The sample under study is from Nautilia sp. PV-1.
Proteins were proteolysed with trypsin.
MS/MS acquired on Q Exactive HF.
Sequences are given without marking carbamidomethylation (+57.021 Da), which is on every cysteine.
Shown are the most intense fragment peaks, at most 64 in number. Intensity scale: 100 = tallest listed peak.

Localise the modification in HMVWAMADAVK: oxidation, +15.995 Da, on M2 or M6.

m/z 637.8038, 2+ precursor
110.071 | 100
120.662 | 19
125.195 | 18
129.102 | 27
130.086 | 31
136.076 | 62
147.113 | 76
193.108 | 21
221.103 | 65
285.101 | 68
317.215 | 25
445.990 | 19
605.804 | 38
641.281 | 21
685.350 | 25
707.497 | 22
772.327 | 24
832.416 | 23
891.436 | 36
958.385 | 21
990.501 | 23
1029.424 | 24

The residue carrying it is M2: HM(+15.99)VWAMADAVK. M2, not M6, is consistent with b2 at 285.101, y8 at 891.436 and y9 at 990.501.

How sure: 99%
Annotated peaks: imm. H 110.071, y1 147.113, b2 285.101, b2-CH4SO 221.103, prec-CH4SO^2 605.804, y8 891.436, y1-NH3 130.086, y1-H2O 129.102, y3 317.215, b9 1029.424, b6 772.327, y9 990.501, b5 641.281, b8 958.385